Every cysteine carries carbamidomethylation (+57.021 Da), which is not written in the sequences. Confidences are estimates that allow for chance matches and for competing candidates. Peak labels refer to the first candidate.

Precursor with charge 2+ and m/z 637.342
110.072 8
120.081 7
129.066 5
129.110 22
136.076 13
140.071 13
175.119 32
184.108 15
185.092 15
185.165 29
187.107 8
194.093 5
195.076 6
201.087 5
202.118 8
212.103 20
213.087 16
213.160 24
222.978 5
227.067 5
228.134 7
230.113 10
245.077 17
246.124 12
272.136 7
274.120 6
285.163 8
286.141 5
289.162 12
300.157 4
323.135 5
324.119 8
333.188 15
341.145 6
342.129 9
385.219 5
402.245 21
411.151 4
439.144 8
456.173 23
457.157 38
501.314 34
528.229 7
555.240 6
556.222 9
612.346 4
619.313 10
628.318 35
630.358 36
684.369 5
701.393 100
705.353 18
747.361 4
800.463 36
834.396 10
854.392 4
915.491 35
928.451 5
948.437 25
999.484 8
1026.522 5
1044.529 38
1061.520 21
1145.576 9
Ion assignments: 175.12 y1 +R; 333.19 y3 +GT; 705.35 y7; 834.40 y8 +E; 948.44 y9 +N; 1061.52 y10 +I; 213.16 b2 +IV; 185.17 a2
Suggested sequence: IVINEGSLDGTR, very high
Modifications: none
Chemical formula: C53H92N16O20
Theoretical neutral mass: 1272.6674 Da
Matched intensity: 18%
Cleavages seen: 6 of 11
Protein: Phospholipid-transporting ATPase IA (ATP8A1, Q9Y2Q0)
Precursor neutral mass: 1272.669 Da
Cleavage: one end was not made by the enzyme
Order not fixed by the main ion series: I1-V2, G6-D9, G10-T11

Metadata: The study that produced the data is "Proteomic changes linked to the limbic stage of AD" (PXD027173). The sample was obtained from Homo sapiens. Recorded for this sample: material: brain tissue, entorhinal cortex; clinical group: Alzheimer's disease (Braak stage III-IV); extract: NAS-d3 chemical acetylation, unenriched peptides (global proteome and acetylome). Digestion of the proteins employed trypsin. The fragmentation method was HCD, and the measurements were made on Q Exactive HF.